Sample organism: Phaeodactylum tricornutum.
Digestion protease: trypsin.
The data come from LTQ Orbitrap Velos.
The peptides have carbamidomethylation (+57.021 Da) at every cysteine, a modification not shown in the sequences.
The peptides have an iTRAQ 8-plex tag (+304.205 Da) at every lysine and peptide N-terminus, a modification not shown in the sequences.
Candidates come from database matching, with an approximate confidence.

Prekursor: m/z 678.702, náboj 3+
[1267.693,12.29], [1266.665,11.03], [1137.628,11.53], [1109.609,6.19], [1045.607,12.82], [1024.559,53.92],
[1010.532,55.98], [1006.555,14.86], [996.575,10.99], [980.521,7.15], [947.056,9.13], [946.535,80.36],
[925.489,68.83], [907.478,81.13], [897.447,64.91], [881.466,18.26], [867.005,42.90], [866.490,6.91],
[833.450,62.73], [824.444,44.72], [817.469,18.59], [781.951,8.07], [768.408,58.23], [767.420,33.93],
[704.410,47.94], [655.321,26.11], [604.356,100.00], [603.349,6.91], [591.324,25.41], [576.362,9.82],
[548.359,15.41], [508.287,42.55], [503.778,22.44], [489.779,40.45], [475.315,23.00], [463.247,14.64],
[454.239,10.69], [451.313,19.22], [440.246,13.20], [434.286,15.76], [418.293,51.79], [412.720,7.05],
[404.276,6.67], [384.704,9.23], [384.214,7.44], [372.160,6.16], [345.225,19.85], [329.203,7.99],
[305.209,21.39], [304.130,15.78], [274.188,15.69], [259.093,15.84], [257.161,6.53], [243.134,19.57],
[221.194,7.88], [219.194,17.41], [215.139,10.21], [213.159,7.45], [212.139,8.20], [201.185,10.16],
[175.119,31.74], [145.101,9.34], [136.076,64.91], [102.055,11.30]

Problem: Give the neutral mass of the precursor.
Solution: Neutral mass = 3 × (m/z − 1.00728) = 2033.084 Da.

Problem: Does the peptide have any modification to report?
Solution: Yes. Present: oxidation on M11.

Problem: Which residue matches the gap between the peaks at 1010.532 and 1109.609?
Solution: The gap is 99.077, which matches valine (V), residue mass 99.068.

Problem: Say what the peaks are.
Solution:
175.119: y1 +R
274.188: y2 +V
345.225: y3 +A
508.287: y4 +Y
655.321: y5 +M[+15.9949]
768.408: y6 +L
384.704: y6++
897.447: y7 +E
1010.532: y8 +L
1109.609: y9 +V
1267.693: y11 +GT
418.293: b1 +L
475.315: b2 +G
604.356: b3 +E
767.420: b4 +Y
824.444: b5 +G
925.489: b6 +T
1024.559: b7 +V
1137.628: b8 +L
1266.665: b9 +E
257.161: y2-NH3
591.324: y5-CH4SO
704.410: y6-CH4SO
833.450: y7-CH4SO
946.535: y8-CH4SO
1045.607: y9-CH4SO
907.478: b6-H2O
1006.555: b7-H2O
576.362: a3
213.159: VL internal
215.139: LE-CO internal
243.134: LE internal
102.055: imm E
136.076: imm Y
305.209: cleaved tag

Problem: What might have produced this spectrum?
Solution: LGEYGTVLELM[+15.9949]YAVR
Estimated probability: 0.99

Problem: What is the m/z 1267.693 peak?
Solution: The ion observed at m/z 1267.693 is y11. It represents the last 11 residues (GTVLELMYAVR), charge 1+.